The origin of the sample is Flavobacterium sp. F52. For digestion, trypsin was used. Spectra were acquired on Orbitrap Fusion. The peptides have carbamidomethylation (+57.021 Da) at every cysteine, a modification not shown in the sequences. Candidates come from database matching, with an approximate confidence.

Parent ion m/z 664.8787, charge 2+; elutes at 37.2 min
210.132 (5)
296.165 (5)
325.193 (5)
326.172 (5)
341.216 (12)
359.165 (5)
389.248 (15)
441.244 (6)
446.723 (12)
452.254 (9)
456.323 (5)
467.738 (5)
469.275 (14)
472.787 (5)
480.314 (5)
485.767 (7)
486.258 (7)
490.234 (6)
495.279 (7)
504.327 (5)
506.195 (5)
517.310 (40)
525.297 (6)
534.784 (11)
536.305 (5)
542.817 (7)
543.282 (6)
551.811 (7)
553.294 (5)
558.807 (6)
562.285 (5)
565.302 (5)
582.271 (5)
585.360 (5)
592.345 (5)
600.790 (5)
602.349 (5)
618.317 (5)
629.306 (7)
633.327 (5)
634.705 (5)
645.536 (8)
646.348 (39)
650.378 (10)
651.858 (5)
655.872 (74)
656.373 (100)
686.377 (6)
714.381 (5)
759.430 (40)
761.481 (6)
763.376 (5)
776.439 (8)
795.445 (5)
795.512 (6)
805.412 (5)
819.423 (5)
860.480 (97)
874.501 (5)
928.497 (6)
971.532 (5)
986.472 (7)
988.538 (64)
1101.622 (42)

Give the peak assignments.
* 341.216 = b3
* 389.248 = y3
* 469.275 = b4
* 485.767 = y8-H2O^2
* 486.258 = y8-NH3^2
* 517.310 = y4
* 553.294 = b5-NH3
* 646.348 = y5
* 655.872 = prec-H2O^2
* 656.373 = prec-H2O^2 iso1
* 759.430 = y6
* 860.480 = y7
* 988.538 = y8
* 1101.622 = y9

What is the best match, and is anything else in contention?
QVLQTLEQTLR (99%)

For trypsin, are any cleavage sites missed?
No, none.

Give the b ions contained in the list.
b3 and b4.